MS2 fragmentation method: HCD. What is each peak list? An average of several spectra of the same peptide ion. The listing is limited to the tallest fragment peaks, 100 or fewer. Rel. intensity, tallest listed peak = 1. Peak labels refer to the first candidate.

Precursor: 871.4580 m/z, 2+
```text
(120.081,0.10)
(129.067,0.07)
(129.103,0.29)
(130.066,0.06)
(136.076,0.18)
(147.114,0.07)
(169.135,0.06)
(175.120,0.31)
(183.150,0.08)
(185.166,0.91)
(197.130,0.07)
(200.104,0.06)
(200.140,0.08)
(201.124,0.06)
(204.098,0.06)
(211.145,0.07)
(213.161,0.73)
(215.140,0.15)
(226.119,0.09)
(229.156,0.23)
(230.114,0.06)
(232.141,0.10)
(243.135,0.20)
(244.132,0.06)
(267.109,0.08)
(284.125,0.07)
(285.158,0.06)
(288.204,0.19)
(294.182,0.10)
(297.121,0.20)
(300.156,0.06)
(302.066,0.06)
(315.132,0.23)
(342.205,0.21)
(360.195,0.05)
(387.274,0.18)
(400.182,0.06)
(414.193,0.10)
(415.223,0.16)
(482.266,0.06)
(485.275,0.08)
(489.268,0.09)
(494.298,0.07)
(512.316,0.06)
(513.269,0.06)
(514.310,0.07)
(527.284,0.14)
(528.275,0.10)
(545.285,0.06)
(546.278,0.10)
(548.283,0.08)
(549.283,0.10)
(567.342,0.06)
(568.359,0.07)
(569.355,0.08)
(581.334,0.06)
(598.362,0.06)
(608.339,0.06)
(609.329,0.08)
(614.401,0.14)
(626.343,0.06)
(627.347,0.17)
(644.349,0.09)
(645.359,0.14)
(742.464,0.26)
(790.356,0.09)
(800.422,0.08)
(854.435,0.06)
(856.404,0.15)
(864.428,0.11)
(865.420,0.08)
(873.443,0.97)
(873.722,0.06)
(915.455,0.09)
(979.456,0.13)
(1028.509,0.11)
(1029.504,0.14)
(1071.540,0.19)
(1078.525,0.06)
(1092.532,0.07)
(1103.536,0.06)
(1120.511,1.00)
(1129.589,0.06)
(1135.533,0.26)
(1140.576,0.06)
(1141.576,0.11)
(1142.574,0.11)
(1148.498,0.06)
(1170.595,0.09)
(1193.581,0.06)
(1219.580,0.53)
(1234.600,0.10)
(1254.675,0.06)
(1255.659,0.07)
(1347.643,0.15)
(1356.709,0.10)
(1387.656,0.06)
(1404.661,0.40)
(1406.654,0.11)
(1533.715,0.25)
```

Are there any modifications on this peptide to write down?
No.

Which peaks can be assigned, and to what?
{"y1": 175.120, "a2": 185.166, "b2": 213.161, "internal-GQV": 285.158, "y2": 288.204, "internal-EGQ-H2O": 297.121, "internal-LEG": 300.156, "internal-EGQ": 315.132, "b3": 342.205, "y3": 387.274, "b5": 527.284, "b6-NH3": 609.329, "y5": 614.401, "y7": 742.464}

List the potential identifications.
VLEGQVCPACGANLVLR - 0.99

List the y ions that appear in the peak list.
y1, y2, y3, y5 and y7.

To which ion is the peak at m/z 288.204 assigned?
Identity of m/z 288.204: y2 - the last 2 residues (LR), charge 1+.

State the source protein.
Uncharacterized protein YrdD (yrdD, P45771), residues 58 to 74.